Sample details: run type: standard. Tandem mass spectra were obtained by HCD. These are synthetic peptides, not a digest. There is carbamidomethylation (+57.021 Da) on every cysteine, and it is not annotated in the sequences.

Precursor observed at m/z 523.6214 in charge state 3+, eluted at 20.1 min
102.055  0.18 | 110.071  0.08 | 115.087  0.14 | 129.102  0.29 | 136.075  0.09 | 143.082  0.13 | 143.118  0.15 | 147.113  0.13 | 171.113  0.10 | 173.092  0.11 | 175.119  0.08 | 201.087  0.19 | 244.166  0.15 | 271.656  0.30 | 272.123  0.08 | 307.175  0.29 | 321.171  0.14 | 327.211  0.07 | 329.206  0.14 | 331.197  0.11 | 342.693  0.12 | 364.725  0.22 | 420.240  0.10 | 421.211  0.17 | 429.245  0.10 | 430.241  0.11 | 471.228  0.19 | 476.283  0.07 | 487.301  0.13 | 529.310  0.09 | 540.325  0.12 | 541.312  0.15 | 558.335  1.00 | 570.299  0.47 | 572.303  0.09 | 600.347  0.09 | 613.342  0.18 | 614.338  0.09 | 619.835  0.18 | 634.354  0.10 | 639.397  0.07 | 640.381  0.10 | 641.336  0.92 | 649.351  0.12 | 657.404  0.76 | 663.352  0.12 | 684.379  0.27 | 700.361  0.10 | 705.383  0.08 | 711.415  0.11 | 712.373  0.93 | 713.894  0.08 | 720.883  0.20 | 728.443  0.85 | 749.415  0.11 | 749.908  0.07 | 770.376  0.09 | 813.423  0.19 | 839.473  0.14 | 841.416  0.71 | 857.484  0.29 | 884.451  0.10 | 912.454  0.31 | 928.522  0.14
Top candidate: AAGRDVAAEAVARSPK - 99%
Formula: C65H113N23O22 | Measured neutral mass: 1567.842 Da | Stretches of unproven order: G3-D5
Annotation:
102.055  0.18 Imm-E | 110.071  0.08 ? | 115.087  0.14 a2+ | 129.102  0.29 y1-H2O+ | 136.075  0.09 ? | 143.082  0.13 b2+ | 143.118  0.15 VA-CO internal | 147.113  0.13 y1+ | 171.113  0.10 VA internal | 173.092  0.11 AE-CO internal | 175.119  0.08 ? | 201.087  0.19 AE internal | 244.166  0.15 y2+ | 271.656  0.30 ? | 272.123  0.08 AAE internal | 307.175  0.29 ? | 321.171  0.14 b7++ | 327.211  0.07 VAR internal | 329.206  0.14 y6++ | 331.197  0.11 y3+ | 342.693  0.12 ? | 364.725  0.22 y7++ | 420.240  0.10 y8-H2O++ | 421.211  0.17 b9++ | 429.245  0.10 y8++ | 430.241  0.11 ? | 471.228  0.19 b5+ | 476.283  0.07 ? | 487.301  0.13 y4+ | 529.310  0.09 ? | 540.325  0.12 y5-H2O+ | 541.312  0.15 y5-NH3+ | 558.335  1.00 y5+ | 570.299  0.47 b6+ | 572.303  0.09 ? | 600.347  0.09 ? | 613.342  0.18 a7+ | 614.338  0.09 ? | 619.835  0.18 b13++ | 634.354  0.10 ? | 639.397  0.07 y6-H2O+ | 640.381  0.10 y6-NH3+ | 641.336  0.92 b7+ | 649.351  0.12 ? | 657.404  0.76 y6+ | 663.352  0.12 b14++ | 684.379  0.27 a8+ | 700.361  0.10 ? | 705.383  0.08 y14-NH3++ | 711.415  0.11 y7-NH3+ | 712.373  0.93 b8+ | 713.894  0.08 y14++ | 720.883  0.20 ? | 728.443  0.85 y7+ | 749.415  0.11 y15++ | 749.908  0.07 ? | 770.376  0.09 ? | 813.423  0.19 a9+ | 839.473  0.14 y8-H2O+ | 841.416  0.71 b9+ | 857.484  0.29 y8+ | 884.451  0.10 ? | 912.454  0.31 b10+ | 928.522  0.14 y9+